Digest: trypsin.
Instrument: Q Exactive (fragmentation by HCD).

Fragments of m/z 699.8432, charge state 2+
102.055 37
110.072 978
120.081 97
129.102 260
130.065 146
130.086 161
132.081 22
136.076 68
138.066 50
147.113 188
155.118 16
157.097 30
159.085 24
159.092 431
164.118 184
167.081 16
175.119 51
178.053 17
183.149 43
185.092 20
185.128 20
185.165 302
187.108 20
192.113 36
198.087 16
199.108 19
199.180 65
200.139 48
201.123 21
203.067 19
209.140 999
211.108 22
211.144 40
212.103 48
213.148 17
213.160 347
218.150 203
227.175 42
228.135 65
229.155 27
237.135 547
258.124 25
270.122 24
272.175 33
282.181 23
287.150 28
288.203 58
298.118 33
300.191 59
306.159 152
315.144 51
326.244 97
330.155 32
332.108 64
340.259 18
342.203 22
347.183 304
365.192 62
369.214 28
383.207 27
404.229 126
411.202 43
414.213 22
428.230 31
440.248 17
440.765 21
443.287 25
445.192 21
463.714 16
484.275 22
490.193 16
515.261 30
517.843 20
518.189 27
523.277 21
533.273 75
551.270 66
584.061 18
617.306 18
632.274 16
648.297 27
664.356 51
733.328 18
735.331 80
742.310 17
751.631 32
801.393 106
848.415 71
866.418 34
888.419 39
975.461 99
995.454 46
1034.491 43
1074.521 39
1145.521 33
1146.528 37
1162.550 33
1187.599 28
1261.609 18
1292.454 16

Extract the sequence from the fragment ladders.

The precursor at m/z 699.8432, charge 2+, has a neutral mass of 1397.672 Da.

y ladder from the C-terminus, baseline water + proton = 19.018:
y1 147.113: +128.095 = K
y2 218.150: +71.037 = A
y3 404.229: +186.079 = W
y4 533.273: +129.044 = E
y5 648.297: +115.024 = D
y6 735.331: +87.034 = S
y7 848.415: +113.084 = L/I
y8 1034.491: +186.076 = W
y9 1162.550: +128.059 = Q
y10 1261.609: +99.059 = V
Last y -> MH+ (whole peptide): 137.07 = H

b series, read from the N-terminus, beginning at a proton (1.007):
b2 237.135: +236.128 = tentatively H + V, order unknown
b3 365.192: +128.057 = Q
b4 551.270: +186.078 = W
b5 664.356: +113.086 = L/I
b7 866.418: +202.062 = tentatively A + M, or D + S, order unknown
b8 995.454: +129.036 = E
From the final b ion to the full peptide (MH+, water subtracted): 385.21 = an unresolved gap

We match the spectrum to HVQWISDEWAK, calculated mass 1397.673 Da. The masses do not tell L from I, so that choice is not read from the ladders.

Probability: 99%
Labelled peaks: 102.055 -> Imm-E, 110.072 -> Imm-H, 129.102 -> y1-18, 130.086 -> y1-17, 147.113 -> y1, 159.092 -> Imm-W, 200.139 -> y2-18, 201.123 -> y2-17, 203.067 -> SD internal, 209.140 -> a2, 218.150 -> y2, 228.135 -> VQ internal, 237.135 -> b2, 258.124 -> WA internal, 287.150 -> QW-28 internal, 315.144 -> QW internal, 332.108 -> SDE internal, 347.183 -> b3-18, 365.192 -> b3, 404.229 -> y3, 414.213 -> VQW internal, 428.230 -> QWI internal, 445.192 -> ISDE internal, 515.261 -> y4-18, 518.189 -> SDEW internal, 523.277 -> a4, 533.273 -> y4, 551.270 -> b4, 648.297 -> y5, 664.356 -> b5, 735.331 -> y6, 848.415 -> y7, 866.418 -> b7, 995.454 -> b8, 1034.491 -> y8, 1145.521 -> y9-17, 1146.528 -> y9-17 M+1, 1162.550 -> y9, 1261.609 -> y10
Further peaks fit a co-eluting peptide: IVIVSSPSPVDMR, 2+, precursor 700.38. Ions: 175.119 -> y1, 213.160 -> b2, 306.159 -> y2, 326.244 -> b3, 617.306 -> y5, 801.393 -> y7, 888.419 -> y8, 975.461 -> y9, 1074.521 -> y10